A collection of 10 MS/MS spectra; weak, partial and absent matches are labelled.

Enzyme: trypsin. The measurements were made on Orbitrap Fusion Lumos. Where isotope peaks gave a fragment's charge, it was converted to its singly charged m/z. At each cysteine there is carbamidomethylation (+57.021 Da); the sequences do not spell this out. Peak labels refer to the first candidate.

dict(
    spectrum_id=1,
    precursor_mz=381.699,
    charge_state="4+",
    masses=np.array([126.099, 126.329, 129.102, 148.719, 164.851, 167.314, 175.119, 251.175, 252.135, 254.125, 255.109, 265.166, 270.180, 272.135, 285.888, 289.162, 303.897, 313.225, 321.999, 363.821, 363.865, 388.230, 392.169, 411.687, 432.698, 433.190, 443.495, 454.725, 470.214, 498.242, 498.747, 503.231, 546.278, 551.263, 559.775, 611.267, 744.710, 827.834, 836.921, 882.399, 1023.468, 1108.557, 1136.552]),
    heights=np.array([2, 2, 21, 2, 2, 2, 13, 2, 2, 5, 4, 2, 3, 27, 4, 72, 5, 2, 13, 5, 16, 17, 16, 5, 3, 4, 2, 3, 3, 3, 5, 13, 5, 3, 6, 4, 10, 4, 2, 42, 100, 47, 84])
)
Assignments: y1 = 175.119, y2-NH3 = 272.135, y2 = 289.162, b3 = 313.225, y3 = 388.230, y6²⁺ = 392.169, y7-H2O²⁺ = 432.698, y7-NH3²⁺ = 433.190, b8²⁺ = 454.725, y8²⁺ = 498.242, b9-H2O²⁺ = 503.231, b10-H2O²⁺ = 559.775, y7 = 882.399, b9 = 1023.468, a10 = 1108.557, b10 = 1136.552
Peptide: AKLESLVEDLVNR, carrying a calcium ion in place of two protons (+37.947 Da) at an undetermined site, probability 0.90
Precursor neutral mass: 1522.767 Da

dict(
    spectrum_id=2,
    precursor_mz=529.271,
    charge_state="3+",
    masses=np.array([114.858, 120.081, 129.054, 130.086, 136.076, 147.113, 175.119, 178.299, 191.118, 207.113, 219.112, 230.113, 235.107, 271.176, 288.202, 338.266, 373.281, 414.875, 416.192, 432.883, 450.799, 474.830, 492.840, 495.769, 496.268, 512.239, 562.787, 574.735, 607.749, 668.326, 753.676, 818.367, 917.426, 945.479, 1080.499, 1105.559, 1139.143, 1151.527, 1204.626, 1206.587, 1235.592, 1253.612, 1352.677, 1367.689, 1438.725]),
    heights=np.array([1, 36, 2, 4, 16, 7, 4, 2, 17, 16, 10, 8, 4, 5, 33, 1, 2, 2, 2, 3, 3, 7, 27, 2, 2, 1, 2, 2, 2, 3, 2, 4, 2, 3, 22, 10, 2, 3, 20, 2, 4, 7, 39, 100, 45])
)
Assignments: immonium F = 120.081, immonium Y = 136.076, y1 = 175.119, a2 = 191.118, int(AY-CO) = 207.113, b2 = 219.112, int(AY) = 235.107, y2-NH3 = 271.176, y2 = 288.202, y8²⁺ = 495.769, y8²⁺ 13C = 496.268, y9 = 1105.559, y10 = 1204.626, y11 = 1367.689, y12 = 1438.725
Peptide: FAYVDILQNPDIR + a sodium ion in place of a proton (+21.982 Da) (site open), probability 0.90
Precursor neutral mass: 1584.791 Da

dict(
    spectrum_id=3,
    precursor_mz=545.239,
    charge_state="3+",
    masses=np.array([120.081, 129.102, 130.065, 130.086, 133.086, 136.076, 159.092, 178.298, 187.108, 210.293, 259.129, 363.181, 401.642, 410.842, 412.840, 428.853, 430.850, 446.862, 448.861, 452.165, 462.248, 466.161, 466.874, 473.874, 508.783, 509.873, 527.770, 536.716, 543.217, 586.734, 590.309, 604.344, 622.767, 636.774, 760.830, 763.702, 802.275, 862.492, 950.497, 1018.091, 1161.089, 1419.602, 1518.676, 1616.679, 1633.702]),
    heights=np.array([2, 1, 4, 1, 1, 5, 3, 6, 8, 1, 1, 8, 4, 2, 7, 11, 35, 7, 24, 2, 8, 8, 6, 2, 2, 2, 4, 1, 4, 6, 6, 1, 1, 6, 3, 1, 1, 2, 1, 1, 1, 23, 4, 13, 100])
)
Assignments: immonium F = 120.081, a2 = 187.108, y3 = 363.181, y4 = 462.248, y12³⁺ = 473.874, y5 = 590.309, y11²⁺ = 636.774, b7 = 802.275, y12 = 1419.602, y13 = 1518.676, prec = 1633.702
Peptide: DVFMGVDELQVGMR plus a calcium ion in place of two protons (+37.947 Da), site not determined, probability 0.90
Precursor neutral mass: 1632.695 Da

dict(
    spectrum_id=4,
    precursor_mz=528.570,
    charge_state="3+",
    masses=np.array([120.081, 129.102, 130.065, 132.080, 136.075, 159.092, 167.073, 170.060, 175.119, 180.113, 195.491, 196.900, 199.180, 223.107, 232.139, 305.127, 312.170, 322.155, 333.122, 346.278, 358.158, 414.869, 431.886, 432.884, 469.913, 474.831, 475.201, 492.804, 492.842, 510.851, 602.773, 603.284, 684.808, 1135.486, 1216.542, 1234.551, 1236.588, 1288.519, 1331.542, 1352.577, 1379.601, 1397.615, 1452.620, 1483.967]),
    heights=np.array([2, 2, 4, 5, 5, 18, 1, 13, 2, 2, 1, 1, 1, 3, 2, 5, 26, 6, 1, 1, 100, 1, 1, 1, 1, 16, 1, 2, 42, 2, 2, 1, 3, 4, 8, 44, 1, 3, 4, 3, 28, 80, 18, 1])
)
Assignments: nothing assigned
Peptide: not identified
Precursor neutral mass: 1582.688 Da

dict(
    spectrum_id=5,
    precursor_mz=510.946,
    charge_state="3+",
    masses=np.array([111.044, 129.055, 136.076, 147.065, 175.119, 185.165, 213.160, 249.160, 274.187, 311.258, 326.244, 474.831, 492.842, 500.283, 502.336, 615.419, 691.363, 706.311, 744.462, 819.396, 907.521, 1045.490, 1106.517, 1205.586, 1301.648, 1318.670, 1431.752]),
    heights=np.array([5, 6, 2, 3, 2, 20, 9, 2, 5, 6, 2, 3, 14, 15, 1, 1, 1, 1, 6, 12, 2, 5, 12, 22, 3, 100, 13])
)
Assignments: y1 = 175.119, a2 = 185.165, b2 = 213.160, y2 = 274.187, b3 = 326.244, y4 = 500.283, y10 = 1106.517, y11 = 1205.586, y12-NH3 = 1301.648, y12 = 1318.670, y13 = 1431.752
Peptide: VILVGNLGQDPEVR with a sodium ion in place of a proton (+21.982 Da) (unlocalised), probability 0.90
Precursor neutral mass: 1529.816 Da

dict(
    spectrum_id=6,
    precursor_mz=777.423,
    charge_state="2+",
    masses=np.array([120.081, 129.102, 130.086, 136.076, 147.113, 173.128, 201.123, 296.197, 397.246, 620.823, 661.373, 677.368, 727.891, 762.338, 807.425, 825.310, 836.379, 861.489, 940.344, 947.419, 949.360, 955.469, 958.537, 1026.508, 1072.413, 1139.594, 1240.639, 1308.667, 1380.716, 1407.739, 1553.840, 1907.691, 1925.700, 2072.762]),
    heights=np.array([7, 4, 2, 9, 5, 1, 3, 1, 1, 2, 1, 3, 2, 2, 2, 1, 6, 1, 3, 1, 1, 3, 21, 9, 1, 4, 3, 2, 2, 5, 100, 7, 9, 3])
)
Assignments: y1-H2O = 129.102, y1-NH3 = 130.086, y1 = 147.113, a2 = 173.128, b2 = 201.123, b3-H2O = 296.197, b4-H2O = 397.246, y12²⁺ = 620.823, y13²⁺ = 677.368, y14²⁺ = 727.891, b8 = 807.425, y9 = 955.469, y10 = 1026.508, y11 = 1139.594, y12 = 1240.639, b13 = 1308.667, b14 = 1407.739, prec = 1553.840
Peptide: VTITIAADSIETAVK, carrying a sodium ion in place of a proton (+21.982 Da) at an undetermined site, probability 0.90
Precursor neutral mass: 1552.831 Da

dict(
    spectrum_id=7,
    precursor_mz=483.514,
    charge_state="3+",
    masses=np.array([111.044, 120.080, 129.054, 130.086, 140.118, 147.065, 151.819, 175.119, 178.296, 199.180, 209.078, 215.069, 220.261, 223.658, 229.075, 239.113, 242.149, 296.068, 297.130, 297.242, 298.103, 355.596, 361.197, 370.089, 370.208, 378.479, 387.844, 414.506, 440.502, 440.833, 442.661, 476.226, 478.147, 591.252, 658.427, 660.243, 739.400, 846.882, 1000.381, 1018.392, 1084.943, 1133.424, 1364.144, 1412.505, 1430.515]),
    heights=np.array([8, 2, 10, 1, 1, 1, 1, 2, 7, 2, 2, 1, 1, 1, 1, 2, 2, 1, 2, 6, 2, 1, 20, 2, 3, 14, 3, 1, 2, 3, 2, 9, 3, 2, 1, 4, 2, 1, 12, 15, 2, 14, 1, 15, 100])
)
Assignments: immonium F = 120.080, y1 = 175.119, b3-H2O = 298.103, y2 = 361.197, y8³⁺ = 378.479, y10³⁺ = 440.502, y10³⁺ 13C = 440.833, y3 = 476.226, y4 = 591.252, y10²⁺ = 660.243, y7-H2O = 1000.381, y7 = 1018.392, y8 = 1133.424
Peptide: EGEDEFLDDWR, carrying a calcium ion in place of two protons (+37.947 Da) at an undetermined site, probability 0.90
Precursor neutral mass: 1447.520 Da

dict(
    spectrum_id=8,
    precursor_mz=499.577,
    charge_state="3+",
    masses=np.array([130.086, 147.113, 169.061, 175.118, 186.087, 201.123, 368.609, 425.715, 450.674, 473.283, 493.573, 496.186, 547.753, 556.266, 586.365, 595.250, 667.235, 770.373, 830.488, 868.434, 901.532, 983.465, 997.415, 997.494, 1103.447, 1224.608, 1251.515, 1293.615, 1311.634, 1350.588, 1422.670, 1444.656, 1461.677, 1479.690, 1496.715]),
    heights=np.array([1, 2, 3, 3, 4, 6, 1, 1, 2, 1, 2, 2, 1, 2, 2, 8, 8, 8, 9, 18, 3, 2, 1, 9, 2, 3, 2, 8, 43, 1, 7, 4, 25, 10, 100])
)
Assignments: b2-NH3 = 169.061, y1 = 175.118, b2 = 186.087, y4 = 473.283, prec-H2O³⁺ = 493.573, y9-NH3²⁺ = 547.753, y9²⁺ = 556.266, y5 = 586.365, b6 = 667.235, y7 = 830.488, y8 = 983.465, y10 = 1224.608, y11-H2O = 1293.615, y11 = 1311.634, y12-NH3 = 1422.670, prec = 1496.715
Peptide: GQSLQDPFLNALR with a calcium ion in place of two protons (+37.947 Da); the site is not settled, probability 0.90
Precursor neutral mass: 1495.709 Da

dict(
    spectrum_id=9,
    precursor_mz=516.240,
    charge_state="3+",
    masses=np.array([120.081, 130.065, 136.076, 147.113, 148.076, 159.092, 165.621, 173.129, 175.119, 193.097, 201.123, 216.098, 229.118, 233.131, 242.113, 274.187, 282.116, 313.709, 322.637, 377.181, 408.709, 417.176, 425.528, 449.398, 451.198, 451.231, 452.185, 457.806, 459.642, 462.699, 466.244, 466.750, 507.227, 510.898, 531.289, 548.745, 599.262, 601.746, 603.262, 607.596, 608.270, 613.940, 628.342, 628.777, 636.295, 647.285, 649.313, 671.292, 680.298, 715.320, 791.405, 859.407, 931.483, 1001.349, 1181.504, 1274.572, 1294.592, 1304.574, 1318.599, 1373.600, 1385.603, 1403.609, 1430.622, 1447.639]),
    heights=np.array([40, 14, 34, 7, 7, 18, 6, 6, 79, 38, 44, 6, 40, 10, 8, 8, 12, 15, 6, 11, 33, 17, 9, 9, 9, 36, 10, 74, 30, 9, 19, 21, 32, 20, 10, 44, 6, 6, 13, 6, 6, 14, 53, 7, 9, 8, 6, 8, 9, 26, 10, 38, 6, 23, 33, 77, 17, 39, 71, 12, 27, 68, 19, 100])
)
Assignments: immonium F = 120.081, y1 = 175.119, a2 = 201.123, b2 = 229.118, y3 = 451.231, y10²⁺ = 603.262, y12-H2O²⁺ = 715.320, y11 = 1318.599, y12-NH3 = 1430.622, y12 = 1447.639
Peptide: VELQALTTSDFER + a calcium ion in place of two protons (+37.947 Da) (site open), probability 0.40
Precursor neutral mass: 1545.698 Da

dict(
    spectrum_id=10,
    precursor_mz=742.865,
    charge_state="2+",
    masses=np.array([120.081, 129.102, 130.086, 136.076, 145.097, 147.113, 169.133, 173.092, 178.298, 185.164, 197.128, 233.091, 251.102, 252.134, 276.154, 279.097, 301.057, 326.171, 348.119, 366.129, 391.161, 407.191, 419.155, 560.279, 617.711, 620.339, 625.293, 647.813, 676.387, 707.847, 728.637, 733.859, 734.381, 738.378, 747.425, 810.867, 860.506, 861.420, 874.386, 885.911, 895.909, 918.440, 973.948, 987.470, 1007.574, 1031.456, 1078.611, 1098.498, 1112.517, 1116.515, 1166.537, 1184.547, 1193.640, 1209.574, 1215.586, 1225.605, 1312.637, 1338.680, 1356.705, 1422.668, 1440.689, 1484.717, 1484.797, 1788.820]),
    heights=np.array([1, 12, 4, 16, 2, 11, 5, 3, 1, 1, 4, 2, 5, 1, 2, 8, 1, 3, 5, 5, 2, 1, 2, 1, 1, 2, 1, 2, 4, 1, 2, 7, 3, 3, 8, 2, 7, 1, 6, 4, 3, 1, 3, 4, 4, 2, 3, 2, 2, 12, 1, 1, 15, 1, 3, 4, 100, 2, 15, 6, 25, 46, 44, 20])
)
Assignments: immonium F = 120.081, y1-H2O = 129.102, y1-NH3 = 130.086, a2 = 145.097, y1 = 147.113, b2 = 173.092, b3-H2O = 252.134, y2 = 276.154, int(PVE) = 326.171, y11-H2O²⁺ = 647.813, prec-H2O²⁺ = 733.859, y7 = 874.386, y8 = 987.470, y9-H2O = 1098.498, y9 = 1116.515, b11 = 1209.574, y10 = 1215.586, y11 = 1312.637, prec = 1484.717
Peptide: ATPVELDFSQVEK, carrying a sodium ion in place of a proton (+21.982 Da) at an undetermined site, probability 0.90
Precursor neutral mass: 1483.715 Da